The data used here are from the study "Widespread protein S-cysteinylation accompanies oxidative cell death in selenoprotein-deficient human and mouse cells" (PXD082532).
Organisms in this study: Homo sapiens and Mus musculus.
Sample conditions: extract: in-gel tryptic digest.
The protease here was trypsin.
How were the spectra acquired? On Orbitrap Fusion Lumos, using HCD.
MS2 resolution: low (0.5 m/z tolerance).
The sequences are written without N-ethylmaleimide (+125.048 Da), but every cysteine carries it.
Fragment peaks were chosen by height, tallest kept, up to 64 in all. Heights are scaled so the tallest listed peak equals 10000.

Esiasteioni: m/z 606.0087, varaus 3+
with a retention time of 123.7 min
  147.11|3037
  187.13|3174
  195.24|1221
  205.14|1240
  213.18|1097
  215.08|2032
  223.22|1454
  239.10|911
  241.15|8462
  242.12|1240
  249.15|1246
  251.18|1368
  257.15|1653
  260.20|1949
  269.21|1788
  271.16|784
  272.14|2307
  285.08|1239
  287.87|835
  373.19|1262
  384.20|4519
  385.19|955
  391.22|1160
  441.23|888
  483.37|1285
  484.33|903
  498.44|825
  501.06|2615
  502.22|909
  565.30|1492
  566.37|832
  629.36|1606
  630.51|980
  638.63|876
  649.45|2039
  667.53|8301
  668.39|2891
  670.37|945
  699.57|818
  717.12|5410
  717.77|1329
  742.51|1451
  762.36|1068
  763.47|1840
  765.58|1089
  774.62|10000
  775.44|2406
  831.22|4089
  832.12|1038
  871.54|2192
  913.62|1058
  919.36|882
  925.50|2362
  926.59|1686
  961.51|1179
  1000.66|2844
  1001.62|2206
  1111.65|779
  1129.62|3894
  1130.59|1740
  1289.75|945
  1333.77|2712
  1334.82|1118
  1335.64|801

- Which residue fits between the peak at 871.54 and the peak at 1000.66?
  Gap 129.12: glutamate (E), residue mass 129.04.

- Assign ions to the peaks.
  774.62 [y13++]; 241.15 [a2+]; 667.53 [y11++]; 717.12 [y12++]; 384.20 [b3+]; 831.22 [y14++]; 1129.62 [y9+]; 187.13 [y3++]; 147.11 [y1+]; 1000.66 [y8+]; 1333.77 [y11+]; 501.06 [y8++]; 1001.62 [y8+ isotope]; 871.54 [y7+]; 649.45 [b11-H2O++]; 260.20 [y2+]; 269.21 [b2+]; 1130.59 [y9+ isotope]; 629.36 [y5+]; 565.30 [y9++]; 742.51 [y6+]; 251.18 [b2-H2O+ or y4++]; 483.37 [b4+ or y4-H2O+]; 373.19 [y3+]; 1334.82 [y11+ isotope]; 765.58 [y13-H2O++]; 385.19 [b3+ isotope]; 1111.65 [y9-H2O+]

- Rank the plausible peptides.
  [Acetyl]-ILDVGFEEELKQIIK
ID confidence: 0.85

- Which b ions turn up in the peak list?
  b2 and b3.